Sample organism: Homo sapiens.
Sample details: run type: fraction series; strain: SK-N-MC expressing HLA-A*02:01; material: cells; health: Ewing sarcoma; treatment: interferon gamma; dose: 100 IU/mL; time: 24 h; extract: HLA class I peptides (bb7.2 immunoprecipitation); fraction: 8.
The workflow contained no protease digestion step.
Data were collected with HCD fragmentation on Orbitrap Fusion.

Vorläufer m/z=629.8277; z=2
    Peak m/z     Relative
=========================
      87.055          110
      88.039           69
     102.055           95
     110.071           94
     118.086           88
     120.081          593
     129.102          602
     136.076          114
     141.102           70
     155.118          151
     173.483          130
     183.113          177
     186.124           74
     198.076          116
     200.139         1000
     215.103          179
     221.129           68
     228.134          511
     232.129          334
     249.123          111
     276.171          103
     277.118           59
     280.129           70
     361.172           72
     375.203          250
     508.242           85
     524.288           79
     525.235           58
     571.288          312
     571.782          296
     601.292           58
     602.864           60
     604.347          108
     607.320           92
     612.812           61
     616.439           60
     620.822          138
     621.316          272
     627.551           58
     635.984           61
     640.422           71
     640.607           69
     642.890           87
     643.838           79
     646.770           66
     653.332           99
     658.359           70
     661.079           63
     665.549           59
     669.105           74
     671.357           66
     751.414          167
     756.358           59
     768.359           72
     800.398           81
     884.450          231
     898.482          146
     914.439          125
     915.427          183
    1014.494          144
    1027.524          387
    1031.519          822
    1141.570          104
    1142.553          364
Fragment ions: 118.09 [y1]; 232.13 [y2]; 361.17 [y3]; 508.24 [y4]; 756.36 [y6]; 884.45 [y7]; 1031.52 [y8]; 228.13 [b2]; 375.20 [b3]; 604.35 [b5]; 751.41 [b6]; 898.48 [b7]; 1027.52 [b8]; 1141.57 [b9]; 571.29 [b9++]; 215.10 [y2-NH3]; 1014.49 [y8-NH3]; 87.06 [a1]; 200.14 [a2]; 620.82 [parent-H2O++]; 621.32 [parent-NH3++]; 221.13 [TF-CO internal]; 249.12 [TF internal]; 276.17 [FK internal]; 277.12 [FE internal]; 524.29 [FKTF internal]; 525.24 [TFFE internal]; 102.06 [immonium E]; 120.08 [immonium F]
Candidate: NLFKTFFENV
Probability correct: 99%
Other candidates: none close
Modifications: none; Monoisotopic mass: 1257.6394 Da; Mass error: +1.2 ppm; Intensity explained: 62%; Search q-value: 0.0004; Source protein: Ubiquitin carboxyl-terminal hydrolase 24 (USP24, Q9UPU5); Location: 790-799; Organism: Homo sapiens; Precursor neutral mass: 1257.641 Da; Residues whose order the peaks leave open: N1-L2